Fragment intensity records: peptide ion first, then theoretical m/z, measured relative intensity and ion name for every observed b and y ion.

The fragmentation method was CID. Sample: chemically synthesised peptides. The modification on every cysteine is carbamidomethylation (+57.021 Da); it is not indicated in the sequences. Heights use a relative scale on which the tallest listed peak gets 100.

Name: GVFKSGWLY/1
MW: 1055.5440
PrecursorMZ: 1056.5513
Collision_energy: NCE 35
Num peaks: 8
432.2605 4 b(4)
519.2925 9 b(5)
576.3140 6 b(6)
625.2980 1 y(5)
753.3930 13 y(6)
762.3933 48 b(7)
875.4774 100 b(8)
900.4614 20 y(7)

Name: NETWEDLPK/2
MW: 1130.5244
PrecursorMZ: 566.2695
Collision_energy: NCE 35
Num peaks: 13
244.1656 42 y(2)
345.1405 8 b(3)
357.2496 8 y(3)
472.2766 7 y(4)
509.2480 16 y(8)^2+
531.2198 5 b(4)
601.3192 16 y(5)
660.2624 3 b(5)
775.2893 5 b(6)
787.3985 41 y(6)
888.4462 100 y(7)
985.4261 3 b(8)
1017.4888 4 y(8)

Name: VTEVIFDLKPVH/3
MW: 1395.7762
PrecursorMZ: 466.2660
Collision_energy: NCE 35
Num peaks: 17
156.0768 2 y(1)
201.1234 15 b(2)
297.1921 12 y(5)^2+
330.1660 2 b(3)
352.1979 6 y(3)
354.7056 2 y(6)^2+
428.2398 10 y(7)^2+
429.2344 23 b(4)
480.2929 1 y(4)
484.7818 16 y(8)^2+
534.3160 25 y(9)^2+
542.3184 2 b(5)
593.3770 2 y(5)
598.8373 100 y(10)^2+
621.3607 1 b(11)^2+
649.3611 54 y(11)^2+
804.4138 2 b(7)

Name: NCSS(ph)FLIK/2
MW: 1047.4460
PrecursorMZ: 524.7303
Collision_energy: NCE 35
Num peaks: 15
260.1969 33 y(2)
260.6783 8 y(4)^2+
275.0808 28 b(2)
344.1775 5 y(5)^2+
373.2809 25 y(3)
387.6935 4 y(6)^2+
467.7088 100 y(7)^2+
520.3494 2 y(4)
529.1113 1 b(4)
676.1796 29 b(5)
687.3477 4 y(5)
774.3798 70 y(6)
789.2637 11 b(6)
902.3478 18 b(7)
934.4104 5 y(7)

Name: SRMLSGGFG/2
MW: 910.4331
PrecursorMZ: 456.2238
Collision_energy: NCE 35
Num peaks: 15
223.1077 11 y(2)
244.1404 3 b(2)
280.1292 3 y(3)
337.1506 6 y(4)
345.1736 1 b(7)^2+
375.1809 3 b(3)
418.7078 100 b(8)^2+
424.1827 16 y(5)
488.2650 22 b(4)
537.2667 2 y(6)
575.2970 12 b(5)
632.3185 6 b(6)
668.3073 5 y(7)
689.3399 22 b(7)
836.4083 1 b(8)

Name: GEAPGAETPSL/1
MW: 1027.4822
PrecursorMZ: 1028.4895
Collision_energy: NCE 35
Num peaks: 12
316.1867 2 y(3)
355.1612 6 b(4)
412.1827 2 b(5)
417.2344 6 y(4)
483.2198 2 b(6)
546.2770 1 y(5)
612.2624 11 b(7)
713.3101 75 b(8)
771.3883 100 y(8)
810.3629 2 b(9)
842.4254 30 y(9)
897.3948 7 b(10)

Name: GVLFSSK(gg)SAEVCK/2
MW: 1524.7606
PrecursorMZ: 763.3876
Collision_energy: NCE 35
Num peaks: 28
270.1812 16 b(3)
307.1435 32 y(2)
406.2119 31 y(3)
417.2496 11 b(4)
468.2344 3 y(7)^2+
504.2816 9 b(5)
511.7504 8 y(8)^2+
535.2545 30 y(4)
555.2664 17 y(9)^2+
560.7853 2 b(10)^2+
591.3137 4 b(6)
606.2916 30 y(5)
628.8006 80 y(10)^2+
685.3427 71 y(11)^2+
690.3348 2 b(12)^2+
693.3236 69 y(6)
734.8768 13 y(12)^2+
833.4516 20 b(7)
920.4836 12 b(8)
935.4615 29 y(7)
991.5207 17 b(9)
1022.4935 55 y(8)
1109.5255 100 y(9)
1120.5634 27 b(10)
1219.6317 30 b(11)
1256.5940 31 y(10)
1369.6780 4 y(11)
1379.6624 14 b(12)

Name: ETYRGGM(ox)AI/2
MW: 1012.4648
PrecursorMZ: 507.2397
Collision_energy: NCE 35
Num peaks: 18
203.1390 45 y(2)
231.0975 8 b(2)
304.1454 3 b(5)^2+
350.1744 11 y(3)
392.1945 5 y(7)^2+
394.1609 8 b(3)
406.1738 13 b(7)^2+
407.1959 24 y(4)
441.6924 100 b(8)^2+
442.7184 24 y(8)^2+
464.2173 26 y(5)
550.2620 5 b(4)
607.2834 3 b(5)
620.3185 8 y(6)
783.3818 13 y(7)
811.3403 16 b(7)
882.3774 16 b(8)
884.4294 3 y(8)

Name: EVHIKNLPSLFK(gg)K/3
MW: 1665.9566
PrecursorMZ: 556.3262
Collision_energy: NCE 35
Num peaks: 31
183.5922 2 b(3)^2+
229.1183 3 b(2)
268.6632 1 y(3)^2+
304.1818 1 b(5)^2+
361.2032 2 b(6)^2+
366.1772 6 b(3)
368.7213 5 y(5)^2+
389.2507 8 y(2)
417.2476 67 y(6)^2+
417.7452 39 b(7)^2+
466.2716 9 b(8)^2+
473.7896 3 y(7)^2+
479.2613 8 b(4)
509.7876 11 b(9)^2+
530.8111 100 y(8)^2+
536.3191 45 y(3)
566.3297 5 b(10)^2+
594.8586 14 y(9)^2+
607.3562 4 b(5)
639.8639 3 b(11)^2+
649.4032 15 y(4)
651.4006 25 y(10)^2+
719.9301 28 y(11)^2+
721.3992 5 b(6)
736.4352 21 y(5)
760.9328 4 b(12)^2+
769.4643 22 y(12)^2+
833.4880 35 y(6)
834.4832 28 b(7)
931.5359 1 b(8)
946.5720 1 y(7)

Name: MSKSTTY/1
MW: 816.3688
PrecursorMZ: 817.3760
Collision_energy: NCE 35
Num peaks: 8
283.1288 2 y(2)
347.1747 15 b(3)
434.2068 26 b(4)
471.2086 2 y(4)
535.2545 33 b(5)
599.3035 44 y(5)
636.3021 100 b(6)
686.3356 9 y(6)